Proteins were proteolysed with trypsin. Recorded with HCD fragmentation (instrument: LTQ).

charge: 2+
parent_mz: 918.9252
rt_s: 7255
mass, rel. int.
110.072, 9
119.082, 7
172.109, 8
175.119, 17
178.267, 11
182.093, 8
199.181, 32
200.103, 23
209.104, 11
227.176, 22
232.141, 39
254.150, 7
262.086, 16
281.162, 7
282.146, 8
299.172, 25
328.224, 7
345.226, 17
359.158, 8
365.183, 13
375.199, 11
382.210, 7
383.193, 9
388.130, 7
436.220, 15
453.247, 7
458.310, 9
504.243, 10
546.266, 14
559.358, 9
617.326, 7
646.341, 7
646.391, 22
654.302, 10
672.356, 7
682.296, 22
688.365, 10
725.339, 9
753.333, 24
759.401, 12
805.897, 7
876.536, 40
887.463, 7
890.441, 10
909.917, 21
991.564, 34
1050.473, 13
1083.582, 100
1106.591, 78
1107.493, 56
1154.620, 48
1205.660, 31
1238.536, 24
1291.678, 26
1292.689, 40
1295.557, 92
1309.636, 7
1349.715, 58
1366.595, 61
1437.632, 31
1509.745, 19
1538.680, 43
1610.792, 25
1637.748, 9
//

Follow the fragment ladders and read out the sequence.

In neutral form, the 2+ precursor at m/z 918.9252 has a mass of 1835.836 Da.

y series, read from the C-terminus, beginning at water plus a proton (19.018):
y1 175.119: +156.101 = R
y3 375.199: +200.080 = maybe A + E; order not shown
y4 504.243: +129.044 = E
y5 617.326: +113.083 = L/I
y6 688.365: +71.039 = A
y7 759.401: +71.036 = A
y8 890.441: +131.040 = M
y9 1050.473: +160.032 = C(+57.02)
y10 1107.493: +57.020 = G
y11 1238.536: +131.043 = M
y12 1295.557: +57.021 = G
y13 1366.595: +71.038 = A
y14 1437.632: +71.037 = A
y15 1538.680: +101.048 = T
y16 1637.748: +99.068 = V
Going from the last y ion to the whole peptide (MH+): 199.10 = maybe A + Q; order not shown

b series from the N-terminal end, starting value H+ (1.007):
b2 200.103: +199.096 = maybe A + Q; order not shown
b3 299.172: +99.069 = V

The steps fix [gap 199.096]VTAAGMGC[Carbamidomethyl]MAALE[gap 200.080]R, where a mass stands for residues that they leave open. L = Leu or Ile.

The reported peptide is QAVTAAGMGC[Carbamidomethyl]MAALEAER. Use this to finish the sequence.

199.096 = QA (calculated 199.096)
200.080 = AE (calculated 200.080)
Peptide mass: 1835.833 Da (calculated).

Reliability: firm
Identified fragments: {"175.12": "y1", "375.20": "y3", "504.24": "y4", "617.33": "y5", "688.37": "y6", "759.40": "y7", "890.44": "y8", "1050.47": "y9", "1107.49": "y10", "1238.54": "y11", "1295.56": "y12", "1366.60": "y13", "1437.63": "y14", "1538.68": "y15", "1637.75": "y16", "200.10": "b2", "299.17": "b3", "182.09": "b2-H2O", "281.16": "b3-H2O", "282.15": "b3-NH3", "382.21": "b4-H2O", "383.19": "b4-NH3", "453.25": "b5-H2O", "172.11": "a2", "909.92": "precursor-H2O(2+)"}